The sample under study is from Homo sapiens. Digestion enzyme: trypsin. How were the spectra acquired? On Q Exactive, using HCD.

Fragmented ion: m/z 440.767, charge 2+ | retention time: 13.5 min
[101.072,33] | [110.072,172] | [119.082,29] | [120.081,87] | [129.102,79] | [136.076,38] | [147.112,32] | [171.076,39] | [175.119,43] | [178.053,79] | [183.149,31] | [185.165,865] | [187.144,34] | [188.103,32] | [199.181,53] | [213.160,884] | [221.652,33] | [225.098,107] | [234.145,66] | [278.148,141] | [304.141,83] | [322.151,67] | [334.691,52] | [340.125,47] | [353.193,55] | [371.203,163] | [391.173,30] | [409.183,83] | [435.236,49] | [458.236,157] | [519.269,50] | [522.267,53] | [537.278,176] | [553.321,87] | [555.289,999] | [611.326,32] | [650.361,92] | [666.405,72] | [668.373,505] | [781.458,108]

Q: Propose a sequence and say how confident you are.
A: VLLPSHSK
Chance of being right: 99%

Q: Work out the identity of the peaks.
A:
110.072,Imm-H
129.102,y1-H2O
147.112,y1
185.165,a2
213.160,b2
225.098,int(SH)
234.145,y2
278.148,y5(2+)
304.141,int(PSH-H2O)
322.151,int(PSH)
334.691,y6(2+)
353.193,y3-H2O
371.203,y3
409.183,int(PSHS)
435.236,int(LPSH)
458.236,y4
537.278,y5-H2O
555.289,y5
650.361,y6-H2O
668.373,y6
781.458,y7